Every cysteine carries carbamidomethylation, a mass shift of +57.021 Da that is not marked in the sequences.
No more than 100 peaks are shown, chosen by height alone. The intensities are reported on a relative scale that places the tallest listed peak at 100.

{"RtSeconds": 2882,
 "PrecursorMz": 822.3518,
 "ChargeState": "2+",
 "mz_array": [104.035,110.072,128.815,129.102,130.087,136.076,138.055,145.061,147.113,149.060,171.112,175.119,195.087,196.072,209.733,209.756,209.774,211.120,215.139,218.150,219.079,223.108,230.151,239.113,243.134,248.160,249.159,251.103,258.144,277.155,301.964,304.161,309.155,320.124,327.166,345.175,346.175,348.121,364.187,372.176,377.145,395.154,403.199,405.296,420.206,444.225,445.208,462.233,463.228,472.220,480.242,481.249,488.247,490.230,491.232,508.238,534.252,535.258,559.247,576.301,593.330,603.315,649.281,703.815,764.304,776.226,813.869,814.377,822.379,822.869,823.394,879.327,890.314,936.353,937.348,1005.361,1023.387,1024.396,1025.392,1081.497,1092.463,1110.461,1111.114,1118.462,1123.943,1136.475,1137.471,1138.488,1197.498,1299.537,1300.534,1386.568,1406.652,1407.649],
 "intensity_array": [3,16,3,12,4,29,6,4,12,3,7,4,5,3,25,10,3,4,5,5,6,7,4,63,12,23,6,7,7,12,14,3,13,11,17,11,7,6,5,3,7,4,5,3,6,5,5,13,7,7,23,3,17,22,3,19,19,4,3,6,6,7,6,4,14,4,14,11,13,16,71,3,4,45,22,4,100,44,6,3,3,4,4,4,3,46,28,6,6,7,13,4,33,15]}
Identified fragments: {"147.11": "y1", "248.16": "y2", "420.21": "y4", "534.25": "y5", "649.28": "y6", "764.30": "y7", "879.33": "y8", "936.35": "y9", "1023.39": "y10", "1136.48": "y11", "1299.54": "y12", "1386.57": "y13", "171.11": "b2", "258.14": "b3", "345.18": "b4", "508.24": "b5", "1110.46": "b11", "129.10": "y1-H2O", "130.09": "y1-NH3", "1005.36": "y10-H2O", "1118.46": "y11-H2O", "327.17": "b4-H2O", "490.23": "b5-H2O", "603.32": "b6-H2O", "1092.46": "b11-H2O", "230.15": "a3", "480.24": "a5", "145.06": "internal GS", "223.11": "internal SY-CO", "249.16": "internal YL-CO", "251.10": "internal SY", "277.16": "internal YL", "346.18": "internal SYL-H2O", "364.19": "internal SYL", "395.15": "internal GSSY", "136.08": "imm. Y", "481.25": "a5 isotope", "491.23": "b5-H2O isotope", "535.26": "y5 isotope", "1024.40": "y10 isotope", "1025.39": "y10 2nd isotope", "1137.47": "y11 isotope"}
Sequences that fit: {"LGSSYLSGDDDNGDTK": 0.99}
PTMs: none
Precursor error: -4.1 ppm
Matched intensity: 52%
Bond coverage: 13 of 15
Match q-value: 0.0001
Protein: Probable methyltransferase PMT8 (At1g04430, Q940J9)
Neutral mass: 1642.689 Da

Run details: The biological material was derived from Arabidopsis thaliana. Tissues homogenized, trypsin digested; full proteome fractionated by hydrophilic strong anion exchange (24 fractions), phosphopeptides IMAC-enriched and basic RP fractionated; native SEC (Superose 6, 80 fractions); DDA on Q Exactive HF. Enzyme used for proteolysis: trypsin. Fragmentation by HCD; spectra measured on Q Exactive HF.